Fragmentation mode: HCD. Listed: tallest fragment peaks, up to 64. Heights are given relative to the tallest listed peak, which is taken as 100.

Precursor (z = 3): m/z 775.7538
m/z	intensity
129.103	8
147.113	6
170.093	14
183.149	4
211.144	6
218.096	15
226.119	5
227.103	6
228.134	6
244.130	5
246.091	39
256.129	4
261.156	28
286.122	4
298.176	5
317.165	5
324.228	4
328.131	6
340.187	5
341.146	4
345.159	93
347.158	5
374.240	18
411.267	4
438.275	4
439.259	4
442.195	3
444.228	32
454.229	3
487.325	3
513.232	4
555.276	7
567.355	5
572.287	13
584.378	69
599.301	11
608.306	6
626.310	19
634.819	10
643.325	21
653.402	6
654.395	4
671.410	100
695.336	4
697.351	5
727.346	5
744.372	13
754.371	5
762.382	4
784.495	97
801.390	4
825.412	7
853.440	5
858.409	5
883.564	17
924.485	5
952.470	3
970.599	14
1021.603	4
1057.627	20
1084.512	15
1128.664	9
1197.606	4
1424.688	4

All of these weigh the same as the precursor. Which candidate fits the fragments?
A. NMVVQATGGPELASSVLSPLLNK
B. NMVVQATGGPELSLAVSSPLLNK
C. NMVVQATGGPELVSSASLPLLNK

NMVVQATGGPELASSVLSPLLNK, option A.

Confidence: confident, 99%
Peak identities: [(147.113, "y1"), (261.156, "y2"), (374.240, "y3"), (487.325, "y4"), (584.378, "y5"), (671.410, "y6"), (784.495, "y7"), (883.564, "y8"), (970.599, "y9"), (1057.627, "y10"), (1128.664, "y11"), (246.091, "b2"), (345.159, "b3"), (444.228, "b4"), (572.287, "b5"), (643.325, "b6"), (744.372, "b7"), (801.390, "b8"), (858.409, "b9"), (1084.512, "b11"), (129.103, "y1-H2O"), (244.130, "y2-NH3"), (567.355, "y5-NH3"), (653.402, "y6-H2O"), (328.131, "b3-NH3"), (727.346, "b7-NH3"), (1424.688, "b15-H2O"), (218.096, "a2"), (317.165, "a3"), (183.149, "internal-PL-CO"), (211.144, "internal-PL"), (227.103, "internal-PE"), (228.134, "internal-VQ"), (298.176, "internal-LSP"), (324.228, "internal-PLL"), (340.187, "internal-PEL"), (341.146, "internal-GGPE"), (438.275, "internal-PLLN")]